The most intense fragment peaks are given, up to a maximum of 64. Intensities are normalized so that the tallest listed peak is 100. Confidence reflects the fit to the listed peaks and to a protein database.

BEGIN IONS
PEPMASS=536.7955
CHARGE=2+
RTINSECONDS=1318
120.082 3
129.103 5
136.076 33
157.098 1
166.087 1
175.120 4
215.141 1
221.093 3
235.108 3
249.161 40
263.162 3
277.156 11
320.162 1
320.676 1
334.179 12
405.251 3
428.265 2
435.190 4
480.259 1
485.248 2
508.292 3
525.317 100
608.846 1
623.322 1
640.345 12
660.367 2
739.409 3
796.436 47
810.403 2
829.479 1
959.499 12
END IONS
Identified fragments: 525.317 [y5] | 796.436 [y8] | 249.161 [a2] | 136.076 [imm. Y] | 640.345 [y6] | 959.499 [y9] | 334.179 [b3] | 277.156 [b2] | 129.103 [GV-CO internal] | 435.190 [YGVD internal] | 175.120 [y1] | 221.093 [YG internal] | 739.409 [y7] | 508.292 [y5-NH3] | 263.162 [y5^2] | 428.265 [y4] | 320.676 [y6^2] | 320.162 [YGV internal] | 157.098 [GV internal] | 480.259 [y9^2] | 623.322 [y6-NH3]
Call: LYGVDPGPVR
Confidence: 99%
Formula: C49H77N13O14
Calculated monoisotopic mass: 1071.5713 Da
Bond coverage: 7 of 9
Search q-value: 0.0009
Neutral mass: 1071.576 Da

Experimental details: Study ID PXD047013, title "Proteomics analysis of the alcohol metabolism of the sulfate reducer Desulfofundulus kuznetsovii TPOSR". This sample is of Desulfofundulus sp. TPOSR origin. Conditions of this sample: strain: TPOSR (DSM 110707); genome: GCF_011393055.1; material: cells; treatment: methanol (20 mM) as electron donor; time: mid-exponential phase. Proteolytic enzyme: trypsin. The measurements used Orbitrap Exploris 480 as the mass spectrometer and HCD for fragmentation.